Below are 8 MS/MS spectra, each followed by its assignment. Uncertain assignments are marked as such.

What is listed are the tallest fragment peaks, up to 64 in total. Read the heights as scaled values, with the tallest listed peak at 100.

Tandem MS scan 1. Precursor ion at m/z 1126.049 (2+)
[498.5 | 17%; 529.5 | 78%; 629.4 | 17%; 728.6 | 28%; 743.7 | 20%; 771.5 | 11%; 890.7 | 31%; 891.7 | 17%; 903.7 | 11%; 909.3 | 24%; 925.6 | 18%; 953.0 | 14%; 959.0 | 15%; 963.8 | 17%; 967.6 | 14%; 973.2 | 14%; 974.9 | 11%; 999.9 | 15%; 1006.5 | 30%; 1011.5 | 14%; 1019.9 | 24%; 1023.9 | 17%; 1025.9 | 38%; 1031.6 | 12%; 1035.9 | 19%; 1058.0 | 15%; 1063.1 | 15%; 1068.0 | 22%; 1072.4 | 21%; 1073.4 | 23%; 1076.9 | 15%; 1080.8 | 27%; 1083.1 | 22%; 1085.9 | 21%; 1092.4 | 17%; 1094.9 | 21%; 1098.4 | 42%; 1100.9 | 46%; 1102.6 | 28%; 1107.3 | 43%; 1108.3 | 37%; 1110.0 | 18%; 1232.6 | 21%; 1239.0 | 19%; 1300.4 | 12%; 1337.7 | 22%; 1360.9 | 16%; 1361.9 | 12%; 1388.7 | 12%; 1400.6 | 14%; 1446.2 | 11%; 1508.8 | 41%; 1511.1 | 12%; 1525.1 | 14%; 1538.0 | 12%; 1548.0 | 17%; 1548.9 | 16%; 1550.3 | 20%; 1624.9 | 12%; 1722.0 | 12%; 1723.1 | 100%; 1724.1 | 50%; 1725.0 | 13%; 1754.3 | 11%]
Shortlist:
1. [Gln->pyro-Glu]-QAAPYDVYDLLEFDVPVGTR: 90%
Calculated monoisotopic mass: 2250.0845 Da
Peaks accounted for:
[498.5 | 17% (?); 529.5 | 78% (y_5); 629.4 | 17% (b_6); 728.6 | 28% (b_7); 743.7 | 20% (y_7); 771.5 | 11% (?); 890.7 | 31% (y_8); 891.7 | 17% (?); 903.7 | 11% (?); 909.3 | 24% (?); 925.6 | 18% (?); 953.0 | 14% (?); 959.0 | 15% (?); 963.8 | 17% (?); 967.6 | 14% (?); 973.2 | 14% (?); 974.9 | 11% (?); 999.9 | 15% (y_17++); 1006.5 | 30% (b_9); 1011.5 | 14% (?); 1019.9 | 24% (y_9); 1023.9 | 17% (?); 1025.9 | 38% (?); 1031.6 | 12% (?); 1035.9 | 19% (?); 1058.0 | 15% (?); 1063.1 | 15% (?); 1068.0 | 22% (?); 1072.4 | 21% (?); 1073.4 | 23% (?); 1076.9 | 15% (?); 1080.8 | 27% (?); 1083.1 | 22% (?); 1085.9 | 21% (?); 1092.4 | 17% (?); 1094.9 | 21% (?); 1098.4 | 42% (?); 1100.9 | 46% (?); 1102.6 | 28% (?); 1107.3 | 43% (?); 1108.3 | 37% (?); 1110.0 | 18% (?); 1232.6 | 21% (?); 1239.0 | 19% (?); 1300.4 | 12% (?); 1337.7 | 22% (?); 1360.9 | 16% (y_12); 1361.9 | 12% (?); 1388.7 | 12% (?); 1400.6 | 14% (?); 1446.2 | 11% (?); 1508.8 | 41% (b_13); 1511.1 | 12% (?); 1525.1 | 14% (?); 1538.0 | 12% (?); 1548.0 | 17% (?); 1548.9 | 16% (?); 1550.3 | 20% (?); 1624.9 | 12% (?); 1722.0 | 12% (?); 1723.1 | 100% (b_15); 1724.1 | 50% (b_15 isotope); 1725.0 | 13% (?); 1754.3 | 11% (?)]

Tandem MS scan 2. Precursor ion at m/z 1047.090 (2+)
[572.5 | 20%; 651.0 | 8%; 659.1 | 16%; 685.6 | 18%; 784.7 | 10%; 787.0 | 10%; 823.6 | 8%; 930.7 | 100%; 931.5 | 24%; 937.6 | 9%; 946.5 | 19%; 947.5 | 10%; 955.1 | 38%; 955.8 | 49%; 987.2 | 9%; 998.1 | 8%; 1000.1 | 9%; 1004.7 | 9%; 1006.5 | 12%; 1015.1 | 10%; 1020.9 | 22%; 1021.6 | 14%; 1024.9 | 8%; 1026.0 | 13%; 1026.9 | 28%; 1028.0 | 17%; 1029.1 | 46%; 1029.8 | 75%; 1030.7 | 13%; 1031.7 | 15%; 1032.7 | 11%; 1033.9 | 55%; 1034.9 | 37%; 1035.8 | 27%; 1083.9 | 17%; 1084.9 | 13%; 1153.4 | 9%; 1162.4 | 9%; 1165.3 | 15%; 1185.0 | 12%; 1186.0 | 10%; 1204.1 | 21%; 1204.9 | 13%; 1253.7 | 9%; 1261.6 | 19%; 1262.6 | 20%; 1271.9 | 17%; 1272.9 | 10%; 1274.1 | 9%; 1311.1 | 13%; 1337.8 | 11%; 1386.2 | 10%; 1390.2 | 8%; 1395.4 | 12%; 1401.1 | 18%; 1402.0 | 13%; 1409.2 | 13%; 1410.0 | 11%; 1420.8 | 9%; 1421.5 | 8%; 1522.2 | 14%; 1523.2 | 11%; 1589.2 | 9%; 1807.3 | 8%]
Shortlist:
1. AIPVQAIESTGNQVLGQVLR: 90%
Calculated monoisotopic mass: 2092.1641 Da
Peaks accounted for:
[572.5 | 20% (y_5); 651.0 | 8% (?); 659.1 | 16% (?); 685.6 | 18% (y_6); 784.7 | 10% (y_7); 787.0 | 10% (?); 823.6 | 8% (?); 930.7 | 100% (?); 931.5 | 24% (?); 937.6 | 9% (?); 946.5 | 19% (?); 947.5 | 10% (?); 955.1 | 38% (y_18++); 955.8 | 49% (?); 987.2 | 9% (?); 998.1 | 8% (?); 1000.1 | 9% (?); 1004.7 | 9% (?); 1006.5 | 12% (?); 1015.1 | 10% (?); 1020.9 | 22% (?); 1021.6 | 14% (?); 1024.9 | 8% (?); 1026.0 | 13% (?); 1026.9 | 28% (y_9); 1028.0 | 17% (y_9 isotope); 1029.1 | 46% (?); 1029.8 | 75% (?); 1030.7 | 13% (?); 1031.7 | 15% (?); 1032.7 | 11% (?); 1033.9 | 55% (?); 1034.9 | 37% (?); 1035.8 | 27% (?); 1083.9 | 17% (y_10); 1084.9 | 13% (y_10 isotope); 1153.4 | 9% (?); 1162.4 | 9% (?); 1165.3 | 15% (?); 1185.0 | 12% (y_11); 1186.0 | 10% (y_11 isotope); 1204.1 | 21% (?); 1204.9 | 13% (?); 1253.7 | 9% (?); 1261.6 | 19% (?); 1262.6 | 20% (?); 1271.9 | 17% (y_12); 1272.9 | 10% (y_12 isotope); 1274.1 | 9% (?); 1311.1 | 13% (?); 1337.8 | 11% (?); 1386.2 | 10% (?); 1390.2 | 8% (?); 1395.4 | 12% (?); 1401.1 | 18% (?); 1402.0 | 13% (?); 1409.2 | 13% (?); 1410.0 | 11% (?); 1420.8 | 9% (?); 1421.5 | 8% (?); 1522.2 | 14% (b_15); 1523.2 | 11% (b_15 isotope); 1589.2 | 9% (?); 1807.3 | 8% (?)]

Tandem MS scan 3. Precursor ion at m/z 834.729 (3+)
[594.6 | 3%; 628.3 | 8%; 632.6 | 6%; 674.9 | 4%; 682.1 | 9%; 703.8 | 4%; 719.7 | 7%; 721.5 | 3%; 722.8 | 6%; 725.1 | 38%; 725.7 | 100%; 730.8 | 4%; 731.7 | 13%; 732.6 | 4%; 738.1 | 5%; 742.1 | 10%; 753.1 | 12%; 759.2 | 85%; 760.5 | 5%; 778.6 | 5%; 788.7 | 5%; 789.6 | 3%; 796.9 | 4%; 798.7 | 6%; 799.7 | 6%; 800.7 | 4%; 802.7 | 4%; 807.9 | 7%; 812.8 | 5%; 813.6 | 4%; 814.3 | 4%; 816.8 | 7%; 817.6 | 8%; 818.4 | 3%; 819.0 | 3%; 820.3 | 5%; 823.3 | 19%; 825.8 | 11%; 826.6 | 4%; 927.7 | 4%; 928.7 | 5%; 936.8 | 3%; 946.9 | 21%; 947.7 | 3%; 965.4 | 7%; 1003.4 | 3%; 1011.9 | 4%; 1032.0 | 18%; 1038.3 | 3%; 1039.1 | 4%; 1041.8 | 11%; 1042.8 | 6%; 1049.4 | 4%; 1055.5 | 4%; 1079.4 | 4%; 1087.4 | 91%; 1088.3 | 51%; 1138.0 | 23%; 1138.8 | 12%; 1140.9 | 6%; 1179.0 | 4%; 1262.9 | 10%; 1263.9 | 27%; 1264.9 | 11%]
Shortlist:
1. DITPM[Oxidation]GGFAHYGVVNEDYIM[Oxidation]IK: 99%
Calculated monoisotopic mass: 2501.1607 Da
Peaks accounted for:
[594.6 | 3% (?); 628.3 | 8% (?); 632.6 | 6% (?); 674.9 | 4% (?); 682.1 | 9% (b_13++); 703.8 | 4% (?); 719.7 | 7% (?); 721.5 | 3% (?); 722.8 | 6% (?); 725.1 | 38% (y_19+++); 725.7 | 100% (?); 730.8 | 4% (?); 731.7 | 13% (b_14++); 732.6 | 4% (?); 738.1 | 5% (?); 742.1 | 10% (?); 753.1 | 12% (?); 759.2 | 85% (?); 760.5 | 5% (?); 778.6 | 5% (?); 788.7 | 5% (?); 789.6 | 3% (?); 796.9 | 4% (?); 798.7 | 6% (?); 799.7 | 6% (?); 800.7 | 4% (?); 802.7 | 4% (?); 807.9 | 7% (?); 812.8 | 5% (?); 813.6 | 4% (?); 814.3 | 4% (?); 816.8 | 7% (?); 817.6 | 8% (?); 818.4 | 3% (?); 819.0 | 3% (?); 820.3 | 5% (?); 823.3 | 19% (?); 825.8 | 11% (?); 826.6 | 4% (?); 927.7 | 4% (?); 928.7 | 5% (?); 936.8 | 3% (?); 946.9 | 21% (?); 947.7 | 3% (?); 965.4 | 7% (?); 1003.4 | 3% (?); 1011.9 | 4% (?); 1032.0 | 18% (?); 1038.3 | 3% (?); 1039.1 | 4% (?); 1041.8 | 11% (?); 1042.8 | 6% (?); 1049.4 | 4% (?); 1055.5 | 4% (?); 1079.4 | 4% (?); 1087.4 | 91% (y_19++); 1088.3 | 51% (?); 1138.0 | 23% (?); 1138.8 | 12% (?); 1140.9 | 6% (?); 1179.0 | 4% (?); 1262.9 | 10% (?); 1263.9 | 27% (?); 1264.9 | 11% (?)]

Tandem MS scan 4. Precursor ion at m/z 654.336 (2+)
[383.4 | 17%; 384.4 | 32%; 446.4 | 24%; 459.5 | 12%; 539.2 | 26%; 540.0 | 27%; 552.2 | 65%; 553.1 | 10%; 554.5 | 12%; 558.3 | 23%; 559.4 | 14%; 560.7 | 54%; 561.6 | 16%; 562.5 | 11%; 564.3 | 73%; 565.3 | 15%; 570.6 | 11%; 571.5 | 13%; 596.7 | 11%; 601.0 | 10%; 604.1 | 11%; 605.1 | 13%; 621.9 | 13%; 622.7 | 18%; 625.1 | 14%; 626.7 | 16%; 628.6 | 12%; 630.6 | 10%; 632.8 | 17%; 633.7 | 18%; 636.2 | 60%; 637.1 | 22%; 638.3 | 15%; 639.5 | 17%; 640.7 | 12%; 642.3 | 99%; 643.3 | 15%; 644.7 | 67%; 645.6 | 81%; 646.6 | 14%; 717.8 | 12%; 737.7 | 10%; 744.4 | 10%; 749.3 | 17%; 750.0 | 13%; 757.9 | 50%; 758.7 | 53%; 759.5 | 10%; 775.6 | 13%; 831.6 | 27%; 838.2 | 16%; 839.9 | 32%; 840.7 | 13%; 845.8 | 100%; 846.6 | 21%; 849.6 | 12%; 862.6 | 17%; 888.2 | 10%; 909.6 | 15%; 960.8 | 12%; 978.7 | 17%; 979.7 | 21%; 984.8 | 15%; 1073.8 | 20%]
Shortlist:
1. SM[Oxidation]LENSAITLGR: 99%
Calculated monoisotopic mass: 1306.6551 Da
Peaks accounted for:
[383.4 | 17% (?); 384.4 | 32% (?); 446.4 | 24% (y_4); 459.5 | 12% (b_4-H2O); 539.2 | 26% (?); 540.0 | 27% (?); 552.2 | 65% (?); 553.1 | 10% (?); 554.5 | 12% (?); 558.3 | 23% (?); 559.4 | 14% (?); 560.7 | 54% (?); 561.6 | 16% (?); 562.5 | 11% (?); 564.3 | 73% (?); 565.3 | 15% (?); 570.6 | 11% (?); 571.5 | 13% (?); 596.7 | 11% (?); 601.0 | 10% (?); 604.1 | 11% (?); 605.1 | 13% (?); 621.9 | 13% (?); 622.7 | 18% (?); 625.1 | 14% (?); 626.7 | 16% (?); 628.6 | 12% (?); 630.6 | 10% (y_6); 632.8 | 17% (?); 633.7 | 18% (?); 636.2 | 60% (?); 637.1 | 22% (?); 638.3 | 15% (?); 639.5 | 17% (?); 640.7 | 12% (?); 642.3 | 99% (?); 643.3 | 15% (?); 644.7 | 67% (?); 645.6 | 81% (prec-H2O++); 646.6 | 14% (?); 717.8 | 12% (?); 737.7 | 10% (?); 744.4 | 10% (?); 749.3 | 17% (b_7); 750.0 | 13% (?); 757.9 | 50% (?); 758.7 | 53% (?); 759.5 | 10% (?); 775.6 | 13% (?); 831.6 | 27% (y_8); 838.2 | 16% (?); 839.9 | 32% (?); 840.7 | 13% (?); 845.8 | 100% (?); 846.6 | 21% (?); 849.6 | 12% (?); 862.6 | 17% (b_8); 888.2 | 10% (?); 909.6 | 15% (?); 960.8 | 12% (y_9); 978.7 | 17% (?); 979.7 | 21% (?); 984.8 | 15% (?); 1073.8 | 20% (y_10)]

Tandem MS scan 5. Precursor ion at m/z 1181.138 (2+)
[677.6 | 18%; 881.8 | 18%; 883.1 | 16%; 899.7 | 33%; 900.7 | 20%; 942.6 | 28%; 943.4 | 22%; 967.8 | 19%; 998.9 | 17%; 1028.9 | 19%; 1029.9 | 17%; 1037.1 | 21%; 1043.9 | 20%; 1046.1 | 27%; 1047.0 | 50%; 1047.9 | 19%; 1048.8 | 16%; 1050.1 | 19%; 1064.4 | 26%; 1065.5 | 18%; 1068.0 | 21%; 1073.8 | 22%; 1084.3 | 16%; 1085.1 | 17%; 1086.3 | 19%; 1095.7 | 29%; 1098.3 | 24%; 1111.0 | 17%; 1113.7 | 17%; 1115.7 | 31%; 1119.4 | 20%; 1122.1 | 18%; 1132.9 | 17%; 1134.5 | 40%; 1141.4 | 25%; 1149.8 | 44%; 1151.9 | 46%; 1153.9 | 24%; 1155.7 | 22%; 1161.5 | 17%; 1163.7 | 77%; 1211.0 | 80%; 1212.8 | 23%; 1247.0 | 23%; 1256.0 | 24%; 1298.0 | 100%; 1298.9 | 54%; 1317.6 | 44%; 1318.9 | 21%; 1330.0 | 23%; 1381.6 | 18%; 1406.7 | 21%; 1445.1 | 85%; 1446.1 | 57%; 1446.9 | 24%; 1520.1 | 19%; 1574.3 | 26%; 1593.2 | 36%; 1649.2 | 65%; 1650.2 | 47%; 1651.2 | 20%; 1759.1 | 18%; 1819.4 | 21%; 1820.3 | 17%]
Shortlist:
1. LIGSTAGLGFFSPDVSGALLVDPK: 45%
2. LIGSTAGLGFFSPDVSGALIVDPK: 45%
The I/L forms fit the peaks equally well.
Peaks accounted for, taking the likeliest candidate:
[677.6 | 18% (?); 881.8 | 18% (y_9-H2O or y_17++); 883.1 | 16% (?); 899.7 | 33% (y_9); 900.7 | 20% (y_9 isotope); 942.6 | 28% (?); 943.4 | 22% (?); 967.8 | 19% (?); 998.9 | 17% (y_10); 1028.9 | 19% (?); 1029.9 | 17% (?); 1037.1 | 21% (?); 1043.9 | 20% (?); 1046.1 | 27% (?); 1047.0 | 50% (?); 1047.9 | 19% (?); 1048.8 | 16% (?); 1050.1 | 19% (?); 1064.4 | 26% (?); 1065.5 | 18% (?); 1068.0 | 21% (?); 1073.8 | 22% (?); 1084.3 | 16% (?); 1085.1 | 17% (?); 1086.3 | 19% (?); 1095.7 | 29% (?); 1098.3 | 24% (?); 1111.0 | 17% (?); 1113.7 | 17% (?); 1115.7 | 31% (?); 1119.4 | 20% (?); 1122.1 | 18% (?); 1132.9 | 17% (?); 1134.5 | 40% (?); 1141.4 | 25% (?); 1149.8 | 44% (?); 1151.9 | 46% (b_12); 1153.9 | 24% (?); 1155.7 | 22% (?); 1161.5 | 17% (?); 1163.7 | 77% (?); 1211.0 | 80% (y_12); 1212.8 | 23% (?); 1247.0 | 23% (?); 1256.0 | 24% (?); 1298.0 | 100% (y_13); 1298.9 | 54% (y_13 isotope); 1317.6 | 44% (?); 1318.9 | 21% (?); 1330.0 | 23% (?); 1381.6 | 18% (?); 1406.7 | 21% (?); 1445.1 | 85% (y_14); 1446.1 | 57% (y_14 isotope); 1446.9 | 24% (?); 1520.1 | 19% (?); 1574.3 | 26% (?); 1593.2 | 36% (?); 1649.2 | 65% (y_16); 1650.2 | 47% (y_16 isotope); 1651.2 | 20% (?); 1759.1 | 18% (?); 1819.4 | 21% (?); 1820.3 | 17% (?)]

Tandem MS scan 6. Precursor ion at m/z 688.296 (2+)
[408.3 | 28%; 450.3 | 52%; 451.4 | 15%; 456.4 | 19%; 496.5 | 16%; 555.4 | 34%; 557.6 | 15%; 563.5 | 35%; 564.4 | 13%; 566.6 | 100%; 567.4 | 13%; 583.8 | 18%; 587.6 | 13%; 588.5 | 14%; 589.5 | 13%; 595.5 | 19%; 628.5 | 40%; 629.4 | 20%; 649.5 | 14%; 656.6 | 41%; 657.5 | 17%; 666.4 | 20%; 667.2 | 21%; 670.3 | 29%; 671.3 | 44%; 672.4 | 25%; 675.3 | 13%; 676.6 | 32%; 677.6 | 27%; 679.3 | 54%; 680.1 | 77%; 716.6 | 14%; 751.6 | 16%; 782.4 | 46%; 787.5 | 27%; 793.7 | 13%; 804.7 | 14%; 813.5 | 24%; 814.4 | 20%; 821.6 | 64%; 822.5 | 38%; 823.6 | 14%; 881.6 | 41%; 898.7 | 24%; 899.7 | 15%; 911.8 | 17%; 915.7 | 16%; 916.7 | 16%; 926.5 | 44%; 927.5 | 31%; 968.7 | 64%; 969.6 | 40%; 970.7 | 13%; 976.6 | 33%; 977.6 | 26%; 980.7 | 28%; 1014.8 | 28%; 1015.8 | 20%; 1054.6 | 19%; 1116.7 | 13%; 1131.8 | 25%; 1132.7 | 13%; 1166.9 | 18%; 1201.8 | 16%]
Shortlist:
1. DEYFEELQM[Oxidation]R: 99%
Calculated monoisotopic mass: 1374.5762 Da
Peaks accounted for:
[408.3 | 28% (b_3); 450.3 | 52% (y_3); 451.4 | 15% (y_3 isotope); 456.4 | 19% (?); 496.5 | 16% (?); 555.4 | 34% (b_4); 557.6 | 15% (?); 563.5 | 35% (y_4); 564.4 | 13% (y_4 isotope); 566.6 | 100% (y_8++); 567.4 | 13% (?); 583.8 | 18% (?); 587.6 | 13% (?); 588.5 | 14% (?); 589.5 | 13% (?); 595.5 | 19% (?); 628.5 | 40% (?); 629.4 | 20% (?); 649.5 | 14% (?); 656.6 | 41% (?); 657.5 | 17% (?); 666.4 | 20% (b_5-H2O); 667.2 | 21% (?); 670.3 | 29% (?); 671.3 | 44% (?); 672.4 | 25% (?); 675.3 | 13% (?); 676.6 | 32% (?); 677.6 | 27% (?); 679.3 | 54% (prec-H2O++); 680.1 | 77% (?); 716.6 | 14% (?); 751.6 | 16% (?); 782.4 | 46% (?); 787.5 | 27% (?); 793.7 | 13% (?); 804.7 | 14% (?); 813.5 | 24% (b_6); 814.4 | 20% (?); 821.6 | 64% (y_6); 822.5 | 38% (y_6 isotope); 823.6 | 14% (?); 881.6 | 41% (?); 898.7 | 24% (?); 899.7 | 15% (?); 911.8 | 17% (?); 915.7 | 16% (?); 916.7 | 16% (?); 926.5 | 44% (b_7); 927.5 | 31% (b_7 isotope); 968.7 | 64% (y_7); 969.6 | 40% (y_7 isotope); 970.7 | 13% (?); 976.6 | 33% (?); 977.6 | 26% (?); 980.7 | 28% (?); 1014.8 | 28% (?); 1015.8 | 20% (?); 1054.6 | 19% (b_8); 1116.7 | 13% (?); 1131.8 | 25% (y_8); 1132.7 | 13% (y_8 isotope); 1166.9 | 18% (?); 1201.8 | 16% (b_9)]

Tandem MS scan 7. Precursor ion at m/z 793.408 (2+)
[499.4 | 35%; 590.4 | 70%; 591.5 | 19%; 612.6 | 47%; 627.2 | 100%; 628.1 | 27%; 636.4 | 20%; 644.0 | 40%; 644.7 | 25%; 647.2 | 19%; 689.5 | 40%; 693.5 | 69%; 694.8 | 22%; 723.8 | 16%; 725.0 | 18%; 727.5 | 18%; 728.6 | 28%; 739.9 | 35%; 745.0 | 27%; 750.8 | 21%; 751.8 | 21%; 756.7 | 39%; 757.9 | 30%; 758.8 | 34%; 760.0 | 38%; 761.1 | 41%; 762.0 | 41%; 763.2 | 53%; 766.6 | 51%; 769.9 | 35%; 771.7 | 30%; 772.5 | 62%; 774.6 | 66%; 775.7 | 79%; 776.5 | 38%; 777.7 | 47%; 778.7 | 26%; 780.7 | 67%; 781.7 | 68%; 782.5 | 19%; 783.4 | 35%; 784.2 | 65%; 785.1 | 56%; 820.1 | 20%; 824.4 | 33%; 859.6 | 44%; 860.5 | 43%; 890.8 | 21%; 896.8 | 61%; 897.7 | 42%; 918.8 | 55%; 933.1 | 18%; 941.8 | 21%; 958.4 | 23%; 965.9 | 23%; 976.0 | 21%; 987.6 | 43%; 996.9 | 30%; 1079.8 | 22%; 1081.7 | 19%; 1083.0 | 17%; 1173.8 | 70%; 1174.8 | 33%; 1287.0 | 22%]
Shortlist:
1. AEVLGEQGLVDEAQK: 99%
Calculated monoisotopic mass: 1584.7995 Da
Peaks accounted for:
[499.4 | 35% (?); 590.4 | 70% (y_5); 591.5 | 19% (y_5 isotope); 612.6 | 47% (?); 627.2 | 100% (?); 628.1 | 27% (?); 636.4 | 20% (?); 644.0 | 40% (y_12++); 644.7 | 25% (?); 647.2 | 19% (?); 689.5 | 40% (y_6); 693.5 | 69% (y_13++); 694.8 | 22% (?); 723.8 | 16% (?); 725.0 | 18% (?); 727.5 | 18% (b_7); 728.6 | 28% (?); 739.9 | 35% (?); 745.0 | 27% (?); 750.8 | 21% (?); 751.8 | 21% (?); 756.7 | 39% (?); 757.9 | 30% (?); 758.8 | 34% (?); 760.0 | 38% (?); 761.1 | 41% (?); 762.0 | 41% (?); 763.2 | 53% (?); 766.6 | 51% (?); 769.9 | 35% (?); 771.7 | 30% (?); 772.5 | 62% (?); 774.6 | 66% (?); 775.7 | 79% (?); 776.5 | 38% (?); 777.7 | 47% (?); 778.7 | 26% (?); 780.7 | 67% (?); 781.7 | 68% (?); 782.5 | 19% (?); 783.4 | 35% (?); 784.2 | 65% (?); 785.1 | 56% (?); 820.1 | 20% (?); 824.4 | 33% (?); 859.6 | 44% (y_8); 860.5 | 43% (?); 890.8 | 21% (?); 896.8 | 61% (?); 897.7 | 42% (?); 918.8 | 55% (?); 933.1 | 18% (?); 941.8 | 21% (?); 958.4 | 23% (?); 965.9 | 23% (?); 976.0 | 21% (?); 987.6 | 43% (y_9); 996.9 | 30% (?); 1079.8 | 22% (?); 1081.7 | 19% (?); 1083.0 | 17% (?); 1173.8 | 70% (y_11); 1174.8 | 33% (y_11 isotope); 1287.0 | 22% (?)]

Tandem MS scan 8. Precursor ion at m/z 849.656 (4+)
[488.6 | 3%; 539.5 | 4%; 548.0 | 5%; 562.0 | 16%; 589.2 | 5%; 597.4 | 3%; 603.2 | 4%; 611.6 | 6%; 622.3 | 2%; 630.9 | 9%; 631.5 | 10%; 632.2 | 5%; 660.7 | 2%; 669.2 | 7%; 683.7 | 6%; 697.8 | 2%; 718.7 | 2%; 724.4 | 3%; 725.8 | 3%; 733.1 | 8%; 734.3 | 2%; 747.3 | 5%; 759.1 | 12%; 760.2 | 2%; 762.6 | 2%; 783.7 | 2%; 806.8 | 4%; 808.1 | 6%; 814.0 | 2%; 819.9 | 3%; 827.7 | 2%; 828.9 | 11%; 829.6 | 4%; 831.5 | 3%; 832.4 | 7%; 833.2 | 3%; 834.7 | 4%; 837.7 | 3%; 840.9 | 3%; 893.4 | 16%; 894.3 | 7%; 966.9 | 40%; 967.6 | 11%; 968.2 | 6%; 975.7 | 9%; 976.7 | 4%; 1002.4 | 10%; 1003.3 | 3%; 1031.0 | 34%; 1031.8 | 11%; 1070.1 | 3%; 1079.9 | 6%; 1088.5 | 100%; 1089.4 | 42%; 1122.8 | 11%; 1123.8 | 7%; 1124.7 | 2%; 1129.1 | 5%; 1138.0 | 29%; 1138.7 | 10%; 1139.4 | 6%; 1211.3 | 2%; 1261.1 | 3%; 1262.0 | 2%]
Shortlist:
1. VALHGGYYNFVDGAFEYWTFGADGKPGEISK: 90%
Calculated monoisotopic mass: 3394.5935 Da
Peaks accounted for:
[488.6 | 3% (?); 539.5 | 4% (?); 548.0 | 5% (?); 562.0 | 16% (b_10++); 589.2 | 5% (?); 597.4 | 3% (?); 603.2 | 4% (?); 611.6 | 6% (?); 622.3 | 2% (?); 630.9 | 9% (?); 631.5 | 10% (?); 632.2 | 5% (?); 660.7 | 2% (?); 669.2 | 7% (?); 683.7 | 6% (?); 697.8 | 2% (?); 718.7 | 2% (?); 724.4 | 3% (?); 725.8 | 3% (?); 733.1 | 8% (?); 734.3 | 2% (?); 747.3 | 5% (?); 759.1 | 12% (?); 760.2 | 2% (?); 762.6 | 2% (?); 783.7 | 2% (?); 806.8 | 4% (?); 808.1 | 6% (?); 814.0 | 2% (?); 819.9 | 3% (?); 827.7 | 2% (?); 828.9 | 11% (y_15++); 829.6 | 4% (?); 831.5 | 3% (?); 832.4 | 7% (?); 833.2 | 3% (?); 834.7 | 4% (?); 837.7 | 3% (?); 840.9 | 3% (?); 893.4 | 16% (y_16++); 894.3 | 7% (?); 966.9 | 40% (y_17++); 967.6 | 11% (y_26-H2O+++); 968.2 | 6% (?); 975.7 | 9% (b_9); 976.7 | 4% (b_9 isotope); 1002.4 | 10% (y_18++); 1003.3 | 3% (?); 1031.0 | 34% (y_19++); 1031.8 | 11% (?); 1070.1 | 3% (?); 1079.9 | 6% (?); 1088.5 | 100% (y_20++); 1089.4 | 42% (?); 1122.8 | 11% (b_10); 1123.8 | 7% (b_10 isotope); 1124.7 | 2% (?); 1129.1 | 5% (?); 1138.0 | 29% (y_21++); 1138.7 | 10% (?); 1139.4 | 6% (?); 1211.3 | 2% (y_22++); 1261.1 | 3% (?); 1262.0 | 2% (?)]

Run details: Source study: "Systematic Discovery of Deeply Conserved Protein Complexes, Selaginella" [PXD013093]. Source species: Selaginella moellendorffii. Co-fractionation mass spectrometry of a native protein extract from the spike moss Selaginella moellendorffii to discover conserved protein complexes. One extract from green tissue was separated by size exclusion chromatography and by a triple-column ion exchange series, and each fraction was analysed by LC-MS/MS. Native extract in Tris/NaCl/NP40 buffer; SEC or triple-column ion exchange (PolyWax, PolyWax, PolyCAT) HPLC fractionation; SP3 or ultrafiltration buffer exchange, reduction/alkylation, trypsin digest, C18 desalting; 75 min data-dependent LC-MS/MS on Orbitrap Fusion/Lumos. Recorded for this sample: run type: fraction series; material: green tissue; extract: native protein extract, size exclusion chromatography; fraction: SEC fraction 05. enzyme=trypsin. Data acquired on Orbitrap Fusion Lumos. MS2 resolution: low (0.5 m/z tolerance).